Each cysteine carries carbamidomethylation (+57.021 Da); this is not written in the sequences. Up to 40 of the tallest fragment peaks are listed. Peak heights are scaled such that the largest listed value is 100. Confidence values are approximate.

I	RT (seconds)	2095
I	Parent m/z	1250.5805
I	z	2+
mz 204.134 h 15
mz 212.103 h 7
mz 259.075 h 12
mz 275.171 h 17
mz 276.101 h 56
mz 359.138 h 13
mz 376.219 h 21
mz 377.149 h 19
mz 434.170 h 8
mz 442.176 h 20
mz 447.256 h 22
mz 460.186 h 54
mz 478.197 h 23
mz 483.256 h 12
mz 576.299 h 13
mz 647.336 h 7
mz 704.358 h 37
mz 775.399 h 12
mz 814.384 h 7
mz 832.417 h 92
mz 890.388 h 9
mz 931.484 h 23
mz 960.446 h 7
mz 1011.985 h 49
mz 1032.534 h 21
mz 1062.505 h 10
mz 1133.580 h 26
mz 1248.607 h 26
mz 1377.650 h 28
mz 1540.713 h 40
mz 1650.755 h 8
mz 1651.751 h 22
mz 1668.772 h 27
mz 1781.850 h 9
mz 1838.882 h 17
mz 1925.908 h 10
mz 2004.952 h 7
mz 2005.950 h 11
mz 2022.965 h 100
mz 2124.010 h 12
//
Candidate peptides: {"M[Oxidation]QTTPSGLQYEDTTVGAGAEATAGK": "99%"}
Modifications: oxidation on M1
Theoretical neutral mass: 2499.1435 Da
Error: +1.2 ppm
Matched intensity: 92%
Bond coverage: 21 of 24
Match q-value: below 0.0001
Observed mass: 2499.146 Da
Annotation: 204.134 y2, 212.103 b2-CH4SO, 259.075 b2-NH3, 275.171 y3, 276.101 b2, 359.138 b3-H2O, 376.219 y4, 377.149 b3, 447.256 y5, 460.186 b4-H2O, 478.197 b4, 483.256 int(PSGLQ), 576.299 y6, 647.336 y7, 704.358 y8, 775.399 y9, 814.384 b8-H2O, 832.417 y10, 931.484 y11, 960.446 b9, 1011.985 y21^2+, 1032.534 y12, 1062.505 y22^2+, 1133.580 y13, 1248.607 y14, 1377.650 y15, 1540.713 y16, 1651.751 y17-NH3, 1781.850 y18, 1838.882 y19, 1925.908 y20, 2004.952 y21-H2O, 2005.950 y21-NH3, 2022.965 y21, 2124.010 y22

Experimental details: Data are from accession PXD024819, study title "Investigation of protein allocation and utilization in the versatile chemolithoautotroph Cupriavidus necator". This one is from Cupriavidus necator H16. Recorded for this sample: strain: H16 (DSM 428); genome: GCA_000009285.2; material: whole cells; setting: chemostat steady state; medium: minimal medium, ammonium limitation (fructose carbon source); dilution rate: 0.20 per hour. Digestion of the proteins employed trypsin. Which instrument and fragmentation? Q Exactive HF and HCD.